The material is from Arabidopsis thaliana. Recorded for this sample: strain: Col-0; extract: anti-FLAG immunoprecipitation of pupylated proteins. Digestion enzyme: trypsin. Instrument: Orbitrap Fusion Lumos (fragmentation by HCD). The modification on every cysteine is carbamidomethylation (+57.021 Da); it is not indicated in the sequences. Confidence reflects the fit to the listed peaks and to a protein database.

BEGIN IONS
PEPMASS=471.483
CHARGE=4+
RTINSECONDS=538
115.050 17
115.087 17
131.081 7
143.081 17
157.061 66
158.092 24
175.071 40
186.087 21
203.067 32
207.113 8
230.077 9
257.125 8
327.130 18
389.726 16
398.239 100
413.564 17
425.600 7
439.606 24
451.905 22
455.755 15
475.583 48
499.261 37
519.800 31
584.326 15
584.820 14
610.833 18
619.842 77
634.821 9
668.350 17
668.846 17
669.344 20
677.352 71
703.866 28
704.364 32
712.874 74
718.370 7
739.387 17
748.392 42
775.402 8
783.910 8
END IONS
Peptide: SDNAAADAEKDGGPRRPR (very strong)
Modified residues: none
Backbone bonds with an ion: 10 of 17
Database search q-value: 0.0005
Precursor neutral mass: 1881.903 Da
Fragment matches:
- 398.24: y7(2+)
- 619.84: y11(2+)
- 712.87: y13(2+)
- 677.35: y12(2+)
- 475.58: y13(3+)
- 748.39: y14(2+)
- 175.07: a2
- 499.26: y14(3+)
- 704.36: y13-NH3(2+)
- 203.07: b2
- 519.80: y9(2+)
- 703.87: y13-H2O(2+)
- 158.09: y1-NH3
- 451.91: y12(3+)
- 186.09: internal-NA
- 669.34: y12-NH3(2+)+i
- 327.13: internal-DGGP
- 610.83: y11-H2O(2+)
- 115.05: internal-GG
- 668.85: y12-NH3(2+)
- 739.39: y14-H2O(2+)
- 143.08: internal-AA
- 413.56: y11(3+)
- 668.35: y12-H2O(2+)
- 115.09: internal-AA-CO
- 389.73: y7-NH3(2+)
- 584.33: y10(2+)
- 455.76: y8(2+)
- 230.08: internal-DN
- 257.13: internal-NAA
- 783.91: y15(2+)
- 775.40: y15-NH3(2+)